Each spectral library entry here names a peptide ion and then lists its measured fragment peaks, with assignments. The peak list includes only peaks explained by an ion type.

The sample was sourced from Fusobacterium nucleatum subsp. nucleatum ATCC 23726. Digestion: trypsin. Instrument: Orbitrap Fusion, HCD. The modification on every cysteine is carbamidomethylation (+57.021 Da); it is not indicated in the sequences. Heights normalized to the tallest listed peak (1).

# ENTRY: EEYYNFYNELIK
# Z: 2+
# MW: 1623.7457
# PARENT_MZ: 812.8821
136.076 (1.00) "immonium Y"
147.113 (0.15) "y1"
231.098 (0.23) "a2"
234.124 (0.04) "NF-CO internal"
241.082 (0.14) "b2-H2O"
243.134 (0.03) "EL internal"
244.093 (0.09) "NE internal"
259.093 (0.36) "b2"
260.198 (0.12) "y2"
262.119 (0.04) "NF internal"
278.114 (0.15) "YN internal"
299.140 (0.16) "YY-CO internal"
327.135 (0.04) "YY internal"
357.178 (0.10) "NEL internal"
373.282 (0.07) "y3"
404.147 (0.07) "b3-H2O"
407.158 (0.12) "YNE internal"
422.157 (0.06) "b3"
425.183 (0.11) "YNF internal"
441.178 (0.05) "YYN internal"
502.325 (0.06) "y4"
520.242 (0.08) "YNEL internal"
554.227 (0.06) "FYNE internal"
616.369 (0.11) "y5"
779.434 (0.15) "y6"
926.503 (0.11) "y7"
1023.519 (0.04) "y8-NH3"
1040.545 (0.14) "y8"
1203.610 (0.07) "y9"
//
Posterior probability: 99%

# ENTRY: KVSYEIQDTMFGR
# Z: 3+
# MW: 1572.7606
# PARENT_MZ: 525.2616
136.076 (0.76) "immonium Y"
158.093 (0.17) "y1-NH3"
175.119 (0.47) "y1"
215.114 (0.15) "y2-NH3"
232.141 (0.32) "y2"
362.183 (0.27) "y3-NH3"
379.210 (0.94) "y3"
380.146 (0.46) "SYE internal"
418.691 (0.12) "y7-H2O(2+)"
478.267 (0.13) "b4"
493.229 (0.16) "y4-NH3"
510.251 (0.72) "y4"
579.316 (0.30) "a5"
607.310 (0.65) "b5"
611.298 (0.88) "y5"
692.400 (0.15) "a6"
708.317 (0.21) "y6-H2O"
720.396 (0.22) "b6"
726.326 (1.00) "y6"
836.375 (0.12) "y7-H2O"
854.392 (0.36) "y7"
//
Posterior probability: 99%

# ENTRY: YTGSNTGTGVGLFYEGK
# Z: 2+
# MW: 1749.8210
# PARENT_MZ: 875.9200
147.113 (0.35) "y1"
186.124 (0.24) "y2-H2O"
204.135 (0.90) "y2"
216.098 (0.16) "NT internal"
237.124 (0.73) "a2"
247.108 (0.24) "b2-H2O"
265.119 (0.41) "b2"
283.143 (0.29) "FY-CO internal"
304.130 (0.32) "b3-H2O"
311.140 (0.13) "FY internal"
315.167 (0.58) "y3-H2O"
318.182 (0.17) "GLF internal"
333.178 (0.58) "y3"
360.153 (0.15) "TGSN internal"
496.242 (0.96) "y4"
643.311 (0.71) "y5"
756.395 (0.18) "y6"
813.417 (1.00) "y7"
912.485 (0.18) "y8"
969.507 (0.66) "y9"
1070.553 (0.25) "y10"
1090.526 (0.23) "b12-H2O"
1127.576 (0.52) "y11"
1210.613 (0.12) "y12-H2O"
1228.626 (0.21) "y12"
//
Posterior probability: 99%